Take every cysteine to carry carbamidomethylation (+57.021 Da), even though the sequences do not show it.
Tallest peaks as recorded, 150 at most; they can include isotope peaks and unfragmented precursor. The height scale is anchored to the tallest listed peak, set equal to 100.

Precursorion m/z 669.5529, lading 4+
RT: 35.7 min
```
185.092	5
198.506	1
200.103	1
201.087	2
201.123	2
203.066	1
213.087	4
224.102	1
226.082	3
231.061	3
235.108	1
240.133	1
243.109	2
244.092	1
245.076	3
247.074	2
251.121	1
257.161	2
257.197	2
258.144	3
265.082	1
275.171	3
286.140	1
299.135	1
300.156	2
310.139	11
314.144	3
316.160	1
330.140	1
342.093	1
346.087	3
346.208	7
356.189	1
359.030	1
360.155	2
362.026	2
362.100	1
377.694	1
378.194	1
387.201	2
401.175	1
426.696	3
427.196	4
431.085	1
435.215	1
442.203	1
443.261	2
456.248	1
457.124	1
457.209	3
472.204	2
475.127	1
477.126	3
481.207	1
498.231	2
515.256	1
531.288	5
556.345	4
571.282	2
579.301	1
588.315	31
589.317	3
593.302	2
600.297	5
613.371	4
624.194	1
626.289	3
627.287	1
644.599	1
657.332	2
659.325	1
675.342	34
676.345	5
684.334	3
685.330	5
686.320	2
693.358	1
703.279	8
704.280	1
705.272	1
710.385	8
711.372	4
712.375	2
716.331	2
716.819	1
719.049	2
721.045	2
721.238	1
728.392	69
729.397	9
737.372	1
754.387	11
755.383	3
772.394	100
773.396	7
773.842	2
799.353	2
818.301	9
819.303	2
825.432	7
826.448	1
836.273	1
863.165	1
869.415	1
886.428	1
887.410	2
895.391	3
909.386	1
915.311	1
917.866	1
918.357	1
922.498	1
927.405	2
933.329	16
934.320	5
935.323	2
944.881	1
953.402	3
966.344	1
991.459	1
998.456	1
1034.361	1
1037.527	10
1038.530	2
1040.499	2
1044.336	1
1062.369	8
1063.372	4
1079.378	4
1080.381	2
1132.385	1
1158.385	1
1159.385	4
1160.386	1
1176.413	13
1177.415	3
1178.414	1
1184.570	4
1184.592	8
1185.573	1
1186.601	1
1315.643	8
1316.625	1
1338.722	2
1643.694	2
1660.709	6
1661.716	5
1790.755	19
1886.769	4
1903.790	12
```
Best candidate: KKADLGDPPDFMDDDENPSGGQAQK [firm, 99%]
Elemental formula: C111H171N31O44S | Calculated monoisotopic mass: 2674.1817 Da | Matched intensity: 69% | Cleavages seen: 17 of 24 | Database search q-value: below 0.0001 | Observed mass: 2674.182 Da | Order taken from the database: A3-D4, G21-Q22, Q24-K25
Peaks accounted for: 185.092 is internal PS, 200.103 is internal QA, 203.066 is internal DD-CO, 213.087 is internal DP, 226.082 is internal EN-H2O, 231.061 is internal DD, 243.109 is internal GGQ, 244.092 is internal EN, 245.076 is internal DE, 247.074 is internal MD, 257.161 is y2-H2O+, 257.197 is b2+, 258.144 is y2-NH3+, 275.171 is y2+, 286.140 is internal DLG, 299.135 is internal NPS, 300.156 is internal ADL, 310.139 is internal DPP, 314.144 is internal GGQA, 330.140 is internal SGGQ, 346.087 is internal DDD, 346.208 is y3+, 356.189 is b7-NH3++, 360.155 is internal PDF, 362.100 is internal MDD, 377.694 is y8-H2O++, 378.194 is y8-H2O++ 13C, 427.196 is internal PSGGQ, 435.215 is y9-NH3++, 443.261 is b4+, 457.209 is internal PPDF, 475.127 is internal DDDE, 477.126 is internal MDDD, 498.231 is internal PSGGQA, 531.288 is y5+, 556.345 is b5+, 571.282 is y6-NH3+, 588.315 is y6+, 589.317 is y6+ 13C, 613.371 is b6+, 657.332 is y7-H2O+, 675.342 is y7+, 676.345 is y7+ 13C, 703.279 is internal PPDFMD, 704.280 is internal PPDFMD 13C, 710.385 is b7-H2O+, 711.372 is b7-NH3+, 712.375 is b7-NH3+ 13C, 728.392 is b7+, 729.397 is b7+ 13C, 754.387 is y8-H2O+, 772.394 is y8+, 773.396 is y8+ 13C, 869.415 is y9-NH3+, 886.428 is y9+, 895.391 is b16++, 922.498 is b9+, 998.456 is y10-NH3+, 1037.527 is b10+, 1038.530 is b10+ 13C, 1184.592 is b11+, 1315.643 is b12+, 1643.694 is b15-NH3+, 1660.709 is b15+, 1661.716 is b15+ 13C, 1886.769 is b17-NH3+, 1903.790 is b17+

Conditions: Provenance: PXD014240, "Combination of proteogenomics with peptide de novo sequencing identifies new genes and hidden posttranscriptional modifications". organism=Sordaria macrospora. The protease used was trypsin.